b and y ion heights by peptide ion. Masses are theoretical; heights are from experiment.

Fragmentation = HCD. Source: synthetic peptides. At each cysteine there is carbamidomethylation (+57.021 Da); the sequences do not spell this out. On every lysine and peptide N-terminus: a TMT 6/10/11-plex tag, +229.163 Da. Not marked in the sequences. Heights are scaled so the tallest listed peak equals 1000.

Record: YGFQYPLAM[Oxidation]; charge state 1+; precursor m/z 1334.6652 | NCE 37
166.053 / 30 (y1), 237.090 / 50 (y2), 350.174 / 10 (y3), 393.234 / 180 (b1), 447.227 / 50 (y4), 450.255 / 300 (b2)
597.323 / 580 (b3), 725.382 / 1000 (b4), 888.445 / 380 (b5), 985.498 / 50 (b6), 1098.582 / 70 (b7), 1169.619 / 20 (b8)

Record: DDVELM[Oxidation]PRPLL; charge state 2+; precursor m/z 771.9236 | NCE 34
245.186 / 70 (y2), 342.239 / 380 (y3), 345.197 / 430 (b1), 460.224 / 1000 (b2), 559.292 / 250 (b3), 595.393 / 280 (y5)
601.308 / 240 (b8^2), 688.335 / 620 (b4), 706.376 / 130 (b10^2), 742.428 / 60 (y6), 801.419 / 450 (b5), 855.512 / 80 (y7)
948.455 / 190 (b6), 984.555 / 40 (y8), 1083.623 / 110 (y9), 1198.650 / 70 (y10)

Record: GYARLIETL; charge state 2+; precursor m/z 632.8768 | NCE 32
132.102 / 190 (y1), 233.150 / 370 (y2), 287.192 / 80 (b1), 339.200 / 300 (b4^2), 362.192 / 50 (y3), 395.742 / 110 (b5^2)
450.255 / 60 (b2), 452.284 / 160 (b6^2), 475.276 / 100 (y4), 516.806 / 1000 (b7^2), 521.292 / 60 (b3), 567.329 / 810 (b8^2)
677.393 / 20 (b4), 744.461 / 10 (y6), 815.499 / 30 (y7), 903.561 / 30 (b6), 978.562 / 30 (y8), 1032.604 / 30 (b7)
1133.652 / 20 (b8)

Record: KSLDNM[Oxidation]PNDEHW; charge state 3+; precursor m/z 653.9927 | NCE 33
205.097 / 90 (y1), 294.218 / 20 (b1^2), 337.734 / 40 (b2^2), 342.156 / 230 (y2), 394.276 / 70 (b3^2), 451.789 / 1000 (b4^2)
471.199 / 80 (y3), 508.811 / 130 (b5^2), 582.328 / 160 (b6^2), 587.428 / 10 (b1), 674.460 / 10 (b2), 687.876 / 30 (b8^2)
745.390 / 170 (b9^2), 787.544 / 10 (b3), 797.321 / 50 (y6), 809.911 / 210 (b10^2), 902.571 / 50 (b4), 1016.614 / 20 (b5)
1058.400 / 40 (y8), 1163.649 / 10 (b6)

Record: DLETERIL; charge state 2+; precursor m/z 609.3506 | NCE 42
132.102 / 150 (y1), 245.186 / 110 (y2), 345.197 / 790 (b1), 401.287 / 340 (y3), 458.281 / 400 (b2), 487.261 / 540 (b6^2)
530.330 / 110 (y4), 543.803 / 60 (b7^2), 587.324 / 1000 (b3), 631.377 / 290 (y5), 688.371 / 400 (b4), 760.420 / 200 (y6)
817.414 / 390 (b5), 873.504 / 590 (y7)